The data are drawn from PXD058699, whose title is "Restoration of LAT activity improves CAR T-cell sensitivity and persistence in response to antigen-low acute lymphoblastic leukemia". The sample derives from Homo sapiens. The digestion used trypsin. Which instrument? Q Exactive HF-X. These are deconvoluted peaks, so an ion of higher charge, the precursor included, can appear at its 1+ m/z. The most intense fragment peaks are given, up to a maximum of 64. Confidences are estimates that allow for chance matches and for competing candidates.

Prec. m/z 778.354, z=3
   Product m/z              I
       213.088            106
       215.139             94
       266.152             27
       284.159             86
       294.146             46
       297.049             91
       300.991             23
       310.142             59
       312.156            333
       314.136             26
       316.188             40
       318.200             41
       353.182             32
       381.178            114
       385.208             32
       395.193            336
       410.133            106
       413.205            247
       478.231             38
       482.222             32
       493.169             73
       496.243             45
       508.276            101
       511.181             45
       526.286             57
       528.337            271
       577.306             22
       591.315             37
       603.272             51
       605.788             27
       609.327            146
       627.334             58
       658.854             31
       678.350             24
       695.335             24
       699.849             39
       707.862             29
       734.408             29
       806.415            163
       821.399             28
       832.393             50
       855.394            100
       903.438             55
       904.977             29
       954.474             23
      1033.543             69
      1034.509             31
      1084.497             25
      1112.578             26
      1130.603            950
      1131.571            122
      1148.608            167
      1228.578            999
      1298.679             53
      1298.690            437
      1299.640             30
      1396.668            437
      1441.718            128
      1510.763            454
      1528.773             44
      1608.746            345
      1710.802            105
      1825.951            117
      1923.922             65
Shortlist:
1. S(+79.97)ELTLTPDPAPPMAHS(+79.97)PLHR(+6.02) (confidence 0.99)
Mods: phosphorylation on S1, phosphorylation on S16 and a heavy SILAC label on R20
Formula: C89[13C]6H153N27O35P2S
Cleavages seen: 12 of 19
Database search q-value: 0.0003
From protein: Sphingosine kinase 2 (SPHK2, Q9NRA0)
Protein positions: 399-418
Neutral mass: 2332.040 Da
Order not fixed by the main ion series: S1-E2, P7-D8, P9-A10, P11-M13, P17-L18, H19-R20
Marked peaks:
m/z 213.088: int(PD)
m/z 215.139: int(LT)
m/z 266.152: int(PAP)
m/z 297.049: b2
m/z 310.142: int(PDP)
m/z 312.156: b3-H3PO4
m/z 314.136: int(TPD)
m/z 316.188: int(TLT)
m/z 318.200: y2
m/z 381.178: int(PDPA)
m/z 410.133: b3
m/z 413.205: b4-H3PO4
m/z 478.231: int(PDPAP)
m/z 493.169: b4-H2O
m/z 511.181: b4
m/z 526.286: b5-H3PO4
m/z 528.337: y4
m/z 605.788: y10-H2O^2+
m/z 627.334: b6-H3PO4
m/z 695.335: y5
m/z 806.415: y15-H3PO4^2+
m/z 832.393: y6
m/z 855.394: y15^2+
m/z 903.438: y7
m/z 1033.543: y9-H3PO4
m/z 1130.603: y10-H3PO4
m/z 1228.578: y10
m/z 1298.690: y12-H3PO4
m/z 1396.668: y12
m/z 1510.763: y14-H3PO4
m/z 1608.746: y14
m/z 1825.951: y17-H3PO4
m/z 1923.922: y17